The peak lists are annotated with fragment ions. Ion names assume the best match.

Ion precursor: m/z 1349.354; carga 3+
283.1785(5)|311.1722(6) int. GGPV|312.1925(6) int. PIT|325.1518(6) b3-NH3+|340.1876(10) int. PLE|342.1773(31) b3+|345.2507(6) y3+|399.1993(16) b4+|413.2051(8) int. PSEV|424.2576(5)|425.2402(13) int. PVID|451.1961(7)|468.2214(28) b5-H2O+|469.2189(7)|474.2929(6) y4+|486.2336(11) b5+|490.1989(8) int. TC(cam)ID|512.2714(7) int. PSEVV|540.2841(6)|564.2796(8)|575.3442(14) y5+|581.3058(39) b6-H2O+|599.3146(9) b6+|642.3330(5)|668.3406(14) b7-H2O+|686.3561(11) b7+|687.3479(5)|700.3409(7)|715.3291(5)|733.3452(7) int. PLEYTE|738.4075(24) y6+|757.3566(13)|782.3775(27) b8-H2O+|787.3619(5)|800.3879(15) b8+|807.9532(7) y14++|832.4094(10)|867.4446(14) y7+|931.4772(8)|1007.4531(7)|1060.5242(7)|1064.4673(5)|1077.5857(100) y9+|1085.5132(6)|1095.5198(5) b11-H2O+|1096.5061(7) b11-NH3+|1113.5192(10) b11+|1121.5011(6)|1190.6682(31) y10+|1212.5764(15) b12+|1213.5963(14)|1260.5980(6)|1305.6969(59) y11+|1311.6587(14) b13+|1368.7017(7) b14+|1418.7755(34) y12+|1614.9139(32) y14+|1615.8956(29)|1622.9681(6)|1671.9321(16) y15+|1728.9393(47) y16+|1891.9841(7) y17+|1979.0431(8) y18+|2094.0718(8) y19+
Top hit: (cam)-NAVGSISNPSEVVGPITC(cam)IDSYGGPVIDLPLEYTEVVK
Estimated probability: 65%
Observed mass: 4045.040 Da

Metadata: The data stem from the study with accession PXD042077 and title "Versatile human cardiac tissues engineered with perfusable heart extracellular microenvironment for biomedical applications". The origin of the sample is Sus scrofa domesticus. Conditions of this sample: material: decellularized heart extracellular matrix hydrogel. Proteins were proteolysed with trypsin. Spectra were acquired by HCD fragmentation; the instrument was Q Exactive HF.